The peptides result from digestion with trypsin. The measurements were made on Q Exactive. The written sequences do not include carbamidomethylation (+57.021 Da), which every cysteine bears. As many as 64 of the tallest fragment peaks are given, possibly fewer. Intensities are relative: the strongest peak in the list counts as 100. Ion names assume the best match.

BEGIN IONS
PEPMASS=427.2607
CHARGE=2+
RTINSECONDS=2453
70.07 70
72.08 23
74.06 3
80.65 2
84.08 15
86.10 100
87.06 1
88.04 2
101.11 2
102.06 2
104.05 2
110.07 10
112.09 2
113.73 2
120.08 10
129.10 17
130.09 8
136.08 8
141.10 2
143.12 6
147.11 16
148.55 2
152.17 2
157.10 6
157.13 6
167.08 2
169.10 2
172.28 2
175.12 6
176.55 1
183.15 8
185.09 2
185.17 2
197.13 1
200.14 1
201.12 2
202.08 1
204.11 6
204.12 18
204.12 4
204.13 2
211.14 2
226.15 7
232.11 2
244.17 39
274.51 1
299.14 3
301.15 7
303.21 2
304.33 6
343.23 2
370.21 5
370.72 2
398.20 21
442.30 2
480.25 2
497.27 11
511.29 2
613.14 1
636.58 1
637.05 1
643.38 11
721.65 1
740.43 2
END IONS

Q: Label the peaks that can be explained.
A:
mz,ion
147.11,y1 +K
244.17,y2 +P
343.23,y3 +V
442.30,y4 +V
643.38,y6 +SN
740.43,y7 +P
370.72,y7++
211.14,b2 +LP
511.29,b5 +SNV
129.10,y1-H2O
130.09,y1-NH3
226.15,y2-H2O
183.15,a2
157.10,int PS-CO
167.08,int PS-H2O
185.09,int PS
197.13,int VP
202.08,int SN
299.14,int PSN
301.15,int SNV
398.20,int PSNV
497.27,int PSNVV
70.07,Imm-P
72.08,Imm-V
84.08,Imm-K-NH3
86.10,Imm-L/I
87.06,Imm-N
101.11,Imm-K

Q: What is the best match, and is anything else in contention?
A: LPSNVVPK, 99%

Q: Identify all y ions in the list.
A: y1, y2, y3, y4, y6 and y7.

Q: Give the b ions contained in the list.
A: b2 and b5.